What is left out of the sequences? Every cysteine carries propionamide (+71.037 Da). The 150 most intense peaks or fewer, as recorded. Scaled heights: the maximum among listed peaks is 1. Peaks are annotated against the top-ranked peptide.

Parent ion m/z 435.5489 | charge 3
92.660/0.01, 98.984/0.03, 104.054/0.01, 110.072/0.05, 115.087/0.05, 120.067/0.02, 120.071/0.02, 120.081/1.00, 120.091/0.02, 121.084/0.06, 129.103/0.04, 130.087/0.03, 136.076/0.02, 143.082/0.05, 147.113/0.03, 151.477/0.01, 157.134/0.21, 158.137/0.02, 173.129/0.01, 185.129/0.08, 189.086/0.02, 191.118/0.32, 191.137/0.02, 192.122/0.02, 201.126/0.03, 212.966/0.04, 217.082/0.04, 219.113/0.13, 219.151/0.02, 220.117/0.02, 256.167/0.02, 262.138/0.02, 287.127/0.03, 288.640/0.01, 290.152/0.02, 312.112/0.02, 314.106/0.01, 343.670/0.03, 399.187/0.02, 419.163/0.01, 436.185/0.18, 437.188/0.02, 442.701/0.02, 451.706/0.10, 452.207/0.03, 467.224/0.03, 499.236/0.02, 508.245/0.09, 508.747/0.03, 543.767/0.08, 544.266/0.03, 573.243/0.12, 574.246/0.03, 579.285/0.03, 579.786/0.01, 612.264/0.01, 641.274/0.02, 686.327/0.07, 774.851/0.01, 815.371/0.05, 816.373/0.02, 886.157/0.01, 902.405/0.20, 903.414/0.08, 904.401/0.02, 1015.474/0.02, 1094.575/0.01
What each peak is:
mz,ion
147.113,y1 +K
262.138,y2 +D
573.243,y4 +HC
287.127,y4++
686.327,y5 +L
343.670,y5++
815.371,y6 +E
902.405,y7 +S
451.706,y7++
1015.474,y8 +L
508.245,y8++
543.767,y9++ +A
579.285,y10++ +A
219.113,b2 +FA
290.152,b3 +A
129.103,y1-H2O
130.087,y1-NH3
419.163,y3-NH3
399.187,y6-H2O++
442.701,y7-H2O++
499.236,y8-H2O++
191.118,a2
115.087,internal AA-CO
143.082,internal AA
157.134,internal AL-CO
173.129,internal LS-CO
185.129,internal AL
189.086,internal SE-CO
201.126,internal LS
217.082,internal SE
256.167,internal AAL
312.112,internal HC
467.224,internal SELH
110.072,H immonium
120.081,F immonium
121.084,F immonium M+1
158.137,internal AL-CO M+1
192.122,a2 M+1
220.117,b2 M+1
452.207,y7++ M+1
508.747,y8++ M+1
544.266,y9++ M+1
574.246,y4 M+1
579.786,y10++ M+1
816.373,y6 M+1
903.414,y7 M+1
Possible identities:
1. FAALSELHCDK [very strong, 99%]
Molecular formula: C57H89N15O18S; Error: +1.4 ppm; Explained intensity: 86%; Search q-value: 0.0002; Organism: Bos taurus; Observed mass: 1303.625 Da; Cleavage: one end was not made by the enzyme; Residues the ladder does not order: H8-C9

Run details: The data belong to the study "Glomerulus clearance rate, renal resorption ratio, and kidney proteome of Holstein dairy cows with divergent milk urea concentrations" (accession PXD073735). Species of origin: Bos taurus. The sample: strain: German Holstein; material: kidney cortex and medulla; medium: total mixed ration, 15% crude protein. Proteolysis was carried out with trypsin. The instrument in this experiment was Q Exactive HF.